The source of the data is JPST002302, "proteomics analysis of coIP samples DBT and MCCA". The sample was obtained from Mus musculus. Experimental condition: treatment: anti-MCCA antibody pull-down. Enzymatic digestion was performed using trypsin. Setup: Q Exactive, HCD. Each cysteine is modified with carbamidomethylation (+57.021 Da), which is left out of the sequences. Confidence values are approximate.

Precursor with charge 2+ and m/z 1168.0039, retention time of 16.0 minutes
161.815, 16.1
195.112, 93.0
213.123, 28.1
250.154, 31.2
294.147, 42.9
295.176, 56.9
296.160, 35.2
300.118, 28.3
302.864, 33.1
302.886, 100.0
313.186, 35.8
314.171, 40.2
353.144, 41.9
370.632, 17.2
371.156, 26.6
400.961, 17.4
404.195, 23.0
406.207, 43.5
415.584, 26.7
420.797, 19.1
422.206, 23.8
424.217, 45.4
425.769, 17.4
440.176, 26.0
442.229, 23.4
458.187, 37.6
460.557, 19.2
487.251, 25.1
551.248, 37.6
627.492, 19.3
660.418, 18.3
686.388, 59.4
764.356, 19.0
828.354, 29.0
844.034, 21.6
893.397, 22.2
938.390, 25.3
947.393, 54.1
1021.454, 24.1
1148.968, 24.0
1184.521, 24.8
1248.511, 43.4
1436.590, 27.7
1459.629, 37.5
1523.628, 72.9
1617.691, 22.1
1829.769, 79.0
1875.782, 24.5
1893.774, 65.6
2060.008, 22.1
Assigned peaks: 195.112 [b2-18] | 213.123 [b2] | 294.147 [y2] | 296.160 [b3-18] | 300.118 [int. PDS] | 314.171 [b3] | 371.156 [int. PDSA] | 404.195 [y3-18] | 422.206 [y3] | 424.217 [b4-18] | 442.229 [b4] | 458.187 [int. PDSAS] | 487.251 [y4-64] | 551.248 [y4] | 764.356 [y6-64] | 828.354 [y6] | 893.397 [y7-64] | 938.390 [y16-18^2] | 947.393 [y16^2] | 1021.454 [y8-64] | 1184.521 [y9-64] | 1248.511 [y9] | 1436.590 [y11] | 1459.629 [y12-64] | 1523.628 [y12] | 1617.691 [y14-64] | 1829.769 [y16-64] | 1875.782 [y16-18] | 1893.774 [y16]
What it could be:
1) [Acetyl]-LGTQPDSASSTYQENYEQM[Oxidation]K [90%]
PTMs: acetylation on the N-terminus and oxidation on M19
Molecular formula: C97H147N25O40S
Intensity explained: 62%
Cleavages seen: 10 of 19
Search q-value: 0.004
Protein: Methylcrotonoyl-CoA carboxylase beta chain, mitochondrial (Mccc2, Q3ULD5)
Residues: 31-50
Measured neutral mass: 2333.993 Da